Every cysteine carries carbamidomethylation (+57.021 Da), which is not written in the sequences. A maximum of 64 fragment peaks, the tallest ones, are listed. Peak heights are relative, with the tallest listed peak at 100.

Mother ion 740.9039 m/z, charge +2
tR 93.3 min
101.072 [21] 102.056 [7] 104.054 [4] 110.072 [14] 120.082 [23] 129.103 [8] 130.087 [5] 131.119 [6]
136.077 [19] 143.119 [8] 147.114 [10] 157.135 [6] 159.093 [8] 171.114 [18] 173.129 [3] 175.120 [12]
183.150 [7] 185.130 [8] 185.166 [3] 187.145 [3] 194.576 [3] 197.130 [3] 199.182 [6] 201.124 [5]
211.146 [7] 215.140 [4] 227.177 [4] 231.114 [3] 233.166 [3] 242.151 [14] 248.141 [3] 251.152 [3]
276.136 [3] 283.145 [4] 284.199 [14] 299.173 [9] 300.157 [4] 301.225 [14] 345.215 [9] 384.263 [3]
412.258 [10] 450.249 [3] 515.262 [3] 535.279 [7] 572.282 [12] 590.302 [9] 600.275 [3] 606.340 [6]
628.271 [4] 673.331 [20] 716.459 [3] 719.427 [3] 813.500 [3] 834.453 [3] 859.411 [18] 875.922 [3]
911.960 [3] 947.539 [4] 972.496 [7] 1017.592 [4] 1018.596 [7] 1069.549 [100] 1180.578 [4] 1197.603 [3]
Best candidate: LGLQPLWTGGPGER
Chance of being right: 99%
Also possible: none found
Error: +6.6 ppm
Protein: BTB/POZ domain-containing protein KCTD11 (KCTD11, Q693B1)
Organism: Homo sapiens
Order not shown by the fragments: L1-G2, G10-E13
Annotated peaks:
101.072 [21][imm Q] 102.056 [7][imm E] 104.054 [4][unassigned] 110.072 [14][unassigned] 120.082 [23][unassigned] 129.103 [8][unassigned] 130.087 [5][unassigned] 131.119 [6][unassigned]
136.077 [19][unassigned] 143.119 [8][a2] 147.114 [10][unassigned] 157.135 [6][unassigned] 159.093 [8][imm W] 171.114 [18][b2] 173.129 [3][unassigned] 175.120 [12][y1]
183.150 [7][internal-PL-CO] 185.130 [8][unassigned] 185.166 [3][unassigned] 187.145 [3][unassigned] 194.576 [3][unassigned] 197.130 [3][unassigned] 199.182 [6][unassigned] 201.124 [5][unassigned]
211.146 [7][internal-PL] 215.140 [4][unassigned] 227.177 [4][unassigned] 231.114 [3][unassigned] 233.166 [3][unassigned] 242.151 [14][internal-LQ] 248.141 [3][unassigned] 251.152 [3][unassigned]
276.136 [3][unassigned] 283.145 [4][unassigned] 284.199 [14][b3] 299.173 [9][internal-GLQ] 300.157 [4][unassigned] 301.225 [14][unassigned] 345.215 [9][unassigned] 384.263 [3][a4]
412.258 [10][b4] 450.249 [3][unassigned] 515.262 [3][y5] 535.279 [7][y10++] 572.282 [12][y6] 590.302 [9][y11-H2O++] 600.275 [3][unassigned] 606.340 [6][unassigned]
628.271 [4][unassigned] 673.331 [20][y7] 716.459 [3][unassigned] 719.427 [3][unassigned] 813.500 [3][unassigned] 834.453 [3][unassigned] 859.411 [18][y8] 875.922 [3][unassigned]
911.960 [3][unassigned] 947.539 [4][unassigned] 972.496 [7][y9] 1017.592 [4][unassigned] 1018.596 [7][unassigned] 1069.549 [100][y10] 1180.578 [4][y11-NH3] 1197.603 [3][y11]

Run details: Sampled organism(s): Homo sapiens. Recorded for this sample: material: saliva; clinical group: healthy; fraction: 7. Proteins were proteolysed with trypsin. These are HCD spectra.